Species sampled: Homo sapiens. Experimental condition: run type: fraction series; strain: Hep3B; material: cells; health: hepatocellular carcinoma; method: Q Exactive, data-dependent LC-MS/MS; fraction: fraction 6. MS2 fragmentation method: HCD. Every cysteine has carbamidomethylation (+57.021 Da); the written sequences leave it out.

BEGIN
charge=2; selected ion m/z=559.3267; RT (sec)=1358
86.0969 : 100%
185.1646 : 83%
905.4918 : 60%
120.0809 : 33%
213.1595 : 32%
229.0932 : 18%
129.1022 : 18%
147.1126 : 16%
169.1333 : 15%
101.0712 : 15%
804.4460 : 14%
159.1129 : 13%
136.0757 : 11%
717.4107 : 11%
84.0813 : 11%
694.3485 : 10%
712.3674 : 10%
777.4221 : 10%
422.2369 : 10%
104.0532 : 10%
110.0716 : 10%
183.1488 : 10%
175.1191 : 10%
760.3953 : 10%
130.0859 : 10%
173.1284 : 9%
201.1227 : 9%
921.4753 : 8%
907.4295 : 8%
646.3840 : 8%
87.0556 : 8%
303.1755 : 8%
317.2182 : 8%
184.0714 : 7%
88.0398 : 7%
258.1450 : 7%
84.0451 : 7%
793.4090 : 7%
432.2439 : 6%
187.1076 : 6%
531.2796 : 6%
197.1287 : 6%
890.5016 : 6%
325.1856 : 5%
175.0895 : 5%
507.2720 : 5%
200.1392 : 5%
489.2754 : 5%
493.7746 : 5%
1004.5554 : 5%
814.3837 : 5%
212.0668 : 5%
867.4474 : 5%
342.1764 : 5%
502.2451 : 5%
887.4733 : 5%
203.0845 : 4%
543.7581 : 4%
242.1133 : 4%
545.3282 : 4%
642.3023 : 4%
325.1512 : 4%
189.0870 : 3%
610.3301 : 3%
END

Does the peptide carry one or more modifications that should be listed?
No, nothing to report.

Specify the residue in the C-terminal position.
The residue is lysine (K).

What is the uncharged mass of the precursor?
1116.639 Da, the result of (m/z minus 1.00728) times 2.

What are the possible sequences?
IVTSATLDAVK
Est. probability: 99%

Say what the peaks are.
| m/z | ion |
|---|---|
| 84.0813 | imm K-17 |
| 86.0969 | imm L/I |
| 88.0398 | imm D |
| 129.1022 | y1-18 |
| 130.0859 | y1-17 |
| 147.1126 | y1 |
| 173.1284 | int VT-28 |
| 185.1646 | a2 |
| 189.0870 | int TS |
| 201.1227 | int VT |
| 213.1595 | b2 |
| 317.2182 | y3 |
| 432.2439 | y4 |
| 493.7746 | y10-18^2 |
| 545.3282 | y5 |
| 717.4107 | y7 |
| 804.4460 | y8 |
| 887.4733 | y9-18 |
| 905.4918 | y9 |
| 1004.5554 | y10 |

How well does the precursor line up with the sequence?
We calculate m/z 559.3268, so the error is -0.2 ppm.

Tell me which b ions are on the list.
b2.

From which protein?
ATP-dependent RNA helicase DHX8 (DHX8, Q14562), residues 714 to 724.